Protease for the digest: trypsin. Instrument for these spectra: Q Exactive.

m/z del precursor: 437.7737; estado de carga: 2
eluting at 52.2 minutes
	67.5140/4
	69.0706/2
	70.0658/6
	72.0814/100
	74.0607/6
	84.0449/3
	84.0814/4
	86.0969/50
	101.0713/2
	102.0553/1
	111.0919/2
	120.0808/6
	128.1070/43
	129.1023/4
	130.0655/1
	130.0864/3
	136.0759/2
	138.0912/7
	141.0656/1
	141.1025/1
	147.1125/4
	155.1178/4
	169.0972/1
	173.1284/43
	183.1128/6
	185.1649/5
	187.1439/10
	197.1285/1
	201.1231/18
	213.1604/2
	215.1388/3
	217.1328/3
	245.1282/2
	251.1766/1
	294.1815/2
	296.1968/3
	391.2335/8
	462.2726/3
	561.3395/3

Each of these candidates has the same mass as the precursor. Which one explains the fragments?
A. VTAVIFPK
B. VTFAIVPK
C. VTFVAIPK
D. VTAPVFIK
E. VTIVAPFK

Best fit: E

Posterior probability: 0.99
Fragment matches: {"147.11": "y1+", "294.18": "y2+", "391.23": "y3+", "462.27": "y4+", "561.34": "y5+", "201.12": "b2+", "129.10": "y1-H2O+", "130.09": "y1-NH3+", "183.11": "b2-H2O+", "296.20": "b3-H2O+", "173.13": "a2+", "141.10": "internal AP-CO", "169.10": "internal AP", "185.16": "internal IV-CO", "187.14": "internal TI-CO", "197.13": "internal TI-H2O", "213.16": "internal IV", "215.14": "internal TI", "217.13": "internal PF-CO", "245.13": "internal PF", "70.07": "imm(P)", "72.08": "imm(V)", "74.06": "imm(T)", "84.08": "imm(K-NH3)", "86.10": "imm(L/I)", "120.08": "imm(F)"}